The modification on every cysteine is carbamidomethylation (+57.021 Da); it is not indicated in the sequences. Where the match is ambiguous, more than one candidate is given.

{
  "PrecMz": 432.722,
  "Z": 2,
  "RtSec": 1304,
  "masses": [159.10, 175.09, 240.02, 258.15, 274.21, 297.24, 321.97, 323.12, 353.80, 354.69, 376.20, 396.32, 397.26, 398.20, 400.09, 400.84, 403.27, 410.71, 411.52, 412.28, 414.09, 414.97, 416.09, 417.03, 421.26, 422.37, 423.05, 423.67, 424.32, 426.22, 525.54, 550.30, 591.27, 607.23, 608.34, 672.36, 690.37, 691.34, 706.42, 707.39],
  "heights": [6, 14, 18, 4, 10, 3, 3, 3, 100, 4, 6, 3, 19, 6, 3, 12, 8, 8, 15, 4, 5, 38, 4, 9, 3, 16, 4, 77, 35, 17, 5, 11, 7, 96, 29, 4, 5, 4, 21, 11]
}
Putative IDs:
  ASVGM(ox)EVR | 99%
Cleavages seen: 7 of 7 | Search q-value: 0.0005 | Neutral mass: 863.429 Da
Ion assignments:
159.10	b2
175.09	y1
240.02	b3-18
258.15	b3
274.21	y2
297.24	b4-18
353.80	y6^2
397.26	y7^2
403.27	y3
423.67	p-18^2
550.30	y4
591.27	b6
607.23	y5
608.34	y5 iso1
672.36	b7-18
690.37	b7
706.42	y6
707.39	y6 iso1

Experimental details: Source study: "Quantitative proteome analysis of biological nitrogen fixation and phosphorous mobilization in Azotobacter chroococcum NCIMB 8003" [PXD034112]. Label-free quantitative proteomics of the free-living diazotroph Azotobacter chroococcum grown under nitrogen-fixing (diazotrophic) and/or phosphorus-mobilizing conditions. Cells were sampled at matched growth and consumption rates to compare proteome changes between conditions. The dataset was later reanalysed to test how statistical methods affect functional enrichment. Sample details: organism: Azotobacter chroococcum; strain: NCIMB 8003; material: cells. The protein sample was treated with trypsin for digestion. Peptides were fragmented with CID and the spectra were recorded on Orbitrap Fusion. Fragments were measured at unit resolution, so match them within 0.5 m/z.